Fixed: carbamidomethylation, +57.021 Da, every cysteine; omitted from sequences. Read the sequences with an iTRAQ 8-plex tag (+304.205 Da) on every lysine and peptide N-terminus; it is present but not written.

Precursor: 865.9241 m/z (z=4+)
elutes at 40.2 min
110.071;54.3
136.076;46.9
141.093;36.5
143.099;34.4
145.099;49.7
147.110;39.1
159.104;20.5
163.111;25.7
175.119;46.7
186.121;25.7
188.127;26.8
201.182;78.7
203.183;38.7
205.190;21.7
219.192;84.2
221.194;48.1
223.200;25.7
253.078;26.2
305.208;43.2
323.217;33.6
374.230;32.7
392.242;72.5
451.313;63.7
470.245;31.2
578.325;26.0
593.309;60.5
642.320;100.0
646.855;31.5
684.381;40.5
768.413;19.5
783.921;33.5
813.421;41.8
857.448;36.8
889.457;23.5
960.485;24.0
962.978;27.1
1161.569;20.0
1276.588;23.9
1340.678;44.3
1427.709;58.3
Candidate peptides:
- KSTDDHLENEM[+15.9949]IFDSNFETLSHAR (probable)
PTMs: oxidation on M11
Elemental formula: C134[13C]14H230N40[15N]2O51S
Calculated mass: 3459.6826 Da
Error: -4.4 ppm
Share of listed intensity explained: 34%
Backbone bonds with an ion: 11 of 23
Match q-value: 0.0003
From protein: Beta-1,3-glucan binding protein (C7M84_011250, A0A423T1V1)
Species: Penaeus vannamei
Stretches of unproven order: K1-D5, L7-E10, I12-F13, S15-N16, T19-L20, S21-A23
Labelled peaks:
ion	m/z
H immonium	110.071
y1	175.119
y4	470.245
b5^2	578.325
b10^3	593.309
b11^3	642.320
b6^2	646.855
y6	684.381
y7	813.421
b10^2	889.457
y8	960.485
b11^2	962.978
y10	1161.569
y11	1276.588

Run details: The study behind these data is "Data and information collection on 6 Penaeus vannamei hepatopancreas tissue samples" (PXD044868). Species of origin: Penaeus vannamei. Sample details: material: hepatopancreas; treatment: white spot syndrome virus infection; time: 12 h post infection. Cleavage enzyme: trypsin. The experiment used Q Exactive HF as its mass spectrometer.